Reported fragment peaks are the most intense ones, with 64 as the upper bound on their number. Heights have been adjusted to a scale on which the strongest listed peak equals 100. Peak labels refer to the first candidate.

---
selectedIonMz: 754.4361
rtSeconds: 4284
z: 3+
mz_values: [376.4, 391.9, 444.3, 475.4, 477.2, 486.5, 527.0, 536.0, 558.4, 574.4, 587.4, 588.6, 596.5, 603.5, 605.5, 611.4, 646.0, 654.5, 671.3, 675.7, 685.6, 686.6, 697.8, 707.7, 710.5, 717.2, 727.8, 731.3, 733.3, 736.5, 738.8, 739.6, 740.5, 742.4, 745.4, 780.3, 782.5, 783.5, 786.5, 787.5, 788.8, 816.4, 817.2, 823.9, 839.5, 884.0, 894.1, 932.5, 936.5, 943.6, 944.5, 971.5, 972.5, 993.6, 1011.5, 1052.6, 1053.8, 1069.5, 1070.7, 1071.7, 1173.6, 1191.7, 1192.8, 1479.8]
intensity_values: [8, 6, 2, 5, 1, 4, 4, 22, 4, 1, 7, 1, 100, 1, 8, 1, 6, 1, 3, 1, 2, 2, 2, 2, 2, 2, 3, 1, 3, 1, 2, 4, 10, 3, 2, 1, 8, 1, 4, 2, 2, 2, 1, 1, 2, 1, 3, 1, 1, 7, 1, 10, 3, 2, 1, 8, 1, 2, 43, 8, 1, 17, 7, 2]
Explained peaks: y1 +K[+229.1629] at 376.4, y2 +V at 475.4, y4 +PL at 685.6, y5 +P at 782.5, y5^2 at 391.9, y6 +G at 839.5, y10^2 at 605.5, y12^2 +Q[-17.0265]V at 710.5, y13^2 +G at 738.8, b3 +[+229.1629]-TLN at 558.4, b4 +I at 671.3, b8 at 1052.6, b13^2 at 740.5, b16^2 +PPL at 894.1, b17^2 +V at 943.6, y8-H2O at 993.6, y10-H2O at 1191.7, y10-H2O^2 at 596.5, y5 M+1 at 783.5, y10-H2O M+1 at 1192.8
Peptide candidates:
1. [+229.1629]-TLNINGQ[-17.0265]VPTGDGPPLVK[+229.1629] (50%)
2. [+229.1629]-TLNIN[-17.0265]GQVPTGDGPPLVK[+229.1629] (20%)
Observed mass: 2260.286 Da

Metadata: The study covers Homo sapiens and Mus musculus. Sample details: material: sorted blood reticulocytes; method: TMT multiplexed, SPS-MS3 with FAIMS; fraction: BPRP fraction 06. Proteins were digested with trypsin. Acquired with CID fragmentation. The fragment scans are low resolution (about ±0.5 m/z).